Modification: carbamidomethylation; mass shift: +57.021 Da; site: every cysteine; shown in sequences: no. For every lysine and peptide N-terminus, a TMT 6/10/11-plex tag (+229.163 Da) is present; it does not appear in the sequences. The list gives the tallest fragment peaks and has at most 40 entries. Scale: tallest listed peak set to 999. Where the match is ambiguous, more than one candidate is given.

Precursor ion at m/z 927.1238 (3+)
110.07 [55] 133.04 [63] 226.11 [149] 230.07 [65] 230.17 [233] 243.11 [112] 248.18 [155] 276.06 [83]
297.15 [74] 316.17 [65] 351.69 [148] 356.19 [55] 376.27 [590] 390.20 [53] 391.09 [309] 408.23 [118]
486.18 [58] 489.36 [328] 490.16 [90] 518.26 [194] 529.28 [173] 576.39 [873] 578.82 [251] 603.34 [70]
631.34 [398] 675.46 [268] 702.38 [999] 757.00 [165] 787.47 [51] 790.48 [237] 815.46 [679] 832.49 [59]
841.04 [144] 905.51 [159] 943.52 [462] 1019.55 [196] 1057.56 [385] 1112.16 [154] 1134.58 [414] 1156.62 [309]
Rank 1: CQLALQNVCDDVDNDDVSLK
Conf.: 99%
Mods: only the fixed ones
Organism: Homo sapiens
Order not shown by the fragments: C9-V12
Ion assignments:
110.07 [55][?] 133.04 [63][C(cam) immonium] 226.11 [149][?] 230.07 [65][internal DN] 230.17 [233][intact tag] 243.11 [112][internal QN] 248.18 [155][?] 276.06 [83][internal CD]
297.15 [74][?] 316.17 [65][?] 351.69 [148][?] 356.19 [55][internal LQN] 376.27 [590][y1] 390.20 [53][b1] 391.09 [309][internal CDD] 408.23 [118][?]
486.18 [58][?] 489.36 [328][y2] 490.16 [90][internal VCDD] 518.26 [194][b2] 529.28 [173][?] 576.39 [873][y3] 578.82 [251][?] 603.34 [70][a3]
631.34 [398][b3] 675.46 [268][y4] 702.38 [999][b4] 757.00 [165][?] 787.47 [51][?] 790.48 [237][y5] 815.46 [679][b5] 832.49 [59][?]
841.04 [144][?] 905.51 [159][y6] 943.52 [462][b6] 1019.55 [196][y7] 1057.56 [385][b7] 1112.16 [154][?] 1134.58 [414][y8] 1156.62 [309][b8]

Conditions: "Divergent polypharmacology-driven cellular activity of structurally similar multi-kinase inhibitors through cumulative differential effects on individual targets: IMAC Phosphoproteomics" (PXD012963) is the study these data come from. Sample source (organism): Homo sapiens. Sample conditions: strain: NCI-H1155; material: cells; health: lung cancer cell line; dose: 1 µM; time: 3 h; extract: IMAC phosphopeptide enrichment; tmt channels: DMSO vehicle, foretinib, cabozantinib (duplicates each). Enzyme: trypsin. The data come from Q Exactive.